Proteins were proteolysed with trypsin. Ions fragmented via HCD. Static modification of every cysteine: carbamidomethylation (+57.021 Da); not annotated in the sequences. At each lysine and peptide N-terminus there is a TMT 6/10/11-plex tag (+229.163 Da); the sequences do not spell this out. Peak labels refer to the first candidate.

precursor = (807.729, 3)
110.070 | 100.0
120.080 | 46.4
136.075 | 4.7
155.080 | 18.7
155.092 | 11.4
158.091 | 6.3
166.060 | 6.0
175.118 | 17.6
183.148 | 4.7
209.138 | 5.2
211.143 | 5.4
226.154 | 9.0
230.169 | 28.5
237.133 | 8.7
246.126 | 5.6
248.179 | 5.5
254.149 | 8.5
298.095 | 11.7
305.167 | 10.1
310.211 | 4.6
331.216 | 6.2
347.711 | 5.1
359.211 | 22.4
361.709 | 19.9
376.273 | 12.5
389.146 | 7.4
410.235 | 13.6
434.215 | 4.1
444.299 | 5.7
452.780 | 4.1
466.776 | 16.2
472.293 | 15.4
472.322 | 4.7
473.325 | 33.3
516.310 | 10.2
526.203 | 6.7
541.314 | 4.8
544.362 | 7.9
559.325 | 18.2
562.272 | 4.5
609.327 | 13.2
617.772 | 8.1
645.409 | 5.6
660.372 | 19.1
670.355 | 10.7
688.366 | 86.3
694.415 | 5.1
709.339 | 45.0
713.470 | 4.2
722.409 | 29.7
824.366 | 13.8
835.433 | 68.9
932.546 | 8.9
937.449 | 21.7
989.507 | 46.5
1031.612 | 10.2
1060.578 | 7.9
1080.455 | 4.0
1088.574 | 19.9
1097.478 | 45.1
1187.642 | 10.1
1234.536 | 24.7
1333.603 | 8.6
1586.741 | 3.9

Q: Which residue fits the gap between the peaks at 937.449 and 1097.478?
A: A residue mass of 160.031, that of cysteine (C) with carbamidomethylation, matches the observed gap of 160.029.

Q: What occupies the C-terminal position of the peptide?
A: R (arginine).

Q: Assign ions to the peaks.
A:
H immonium 110.070
F immonium 120.080
internal PG 155.080
y1-NH3 158.091
y1 175.118
internal VH-CO 209.138
intact tag 230.169
internal VH 237.133
internal PGV 254.149
internal HC 298.095
a1 331.216
b1 359.211
internal CLD 389.146
y3 434.215
a2 444.299
b2 472.293
internal HCLD 526.203
b3-H2O 541.314
b3 559.325
y4 562.272
y9 2+ 617.772
a4 660.372
b4-H2O 670.355
b4 688.366
y5 709.339
y6 824.366
b5 835.433
y7 937.449
b7 989.507
a8 1060.578
y8-NH3 1080.455
b8 1088.574
y8 1097.478
b9 1187.642
y9 1234.536
y10 1333.603
y13 1586.741

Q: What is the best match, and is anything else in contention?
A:
#1 EISEFPGVVHCLDFQQMR (very strong)

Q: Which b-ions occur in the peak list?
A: b1, b2, b3, b4, b5, b7, b8 and b9.